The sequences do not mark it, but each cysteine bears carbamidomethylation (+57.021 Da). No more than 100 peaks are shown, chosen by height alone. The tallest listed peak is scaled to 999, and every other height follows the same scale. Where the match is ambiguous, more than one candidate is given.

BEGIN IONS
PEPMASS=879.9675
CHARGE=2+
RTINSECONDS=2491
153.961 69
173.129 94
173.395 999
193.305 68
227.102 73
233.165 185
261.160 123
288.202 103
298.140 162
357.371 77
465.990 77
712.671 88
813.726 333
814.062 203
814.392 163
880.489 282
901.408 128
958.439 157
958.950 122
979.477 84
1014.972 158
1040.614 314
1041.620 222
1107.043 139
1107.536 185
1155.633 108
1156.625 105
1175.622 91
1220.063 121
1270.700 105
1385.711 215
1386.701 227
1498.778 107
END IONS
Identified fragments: 233.17 a_2, 261.16 b_2, 288.20 y_2, 1040.61 y_9, 1041.62 y_9 M+1, 1155.63 y_10, 1385.71 y_12, 1498.78 y_13
ID: IFIDDDPNITVLDIR (fairly high)
Molecular formula: C79H127N19O26
Precursor error: +0.3 ppm
Intensity explained: 24%
Bond coverage: 5 of 14
Source protein: Replicative DNA helicase (dnaB, A0A0D8FY36)
Organism: Ferrimicrobium acidiphilum
Observed mass: 1757.920 Da
Residues whose order the peaks leave open: I1-F2, P7-D13, I14-R15

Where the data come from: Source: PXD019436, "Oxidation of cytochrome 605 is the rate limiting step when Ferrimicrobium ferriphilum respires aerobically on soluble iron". Derived from Ferrimicrobium acidiphilum DSM 19497. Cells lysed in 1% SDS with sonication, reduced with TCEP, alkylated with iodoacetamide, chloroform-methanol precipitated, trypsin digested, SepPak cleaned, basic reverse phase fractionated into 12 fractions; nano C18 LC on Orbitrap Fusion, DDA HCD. Sample conditions: run type: fraction series; strain: DSM 19497; material: cells; fraction: basic reverse phase fraction 10. The protease used was trypsin. MS instrument: Orbitrap Fusion | fragmentation: HCD.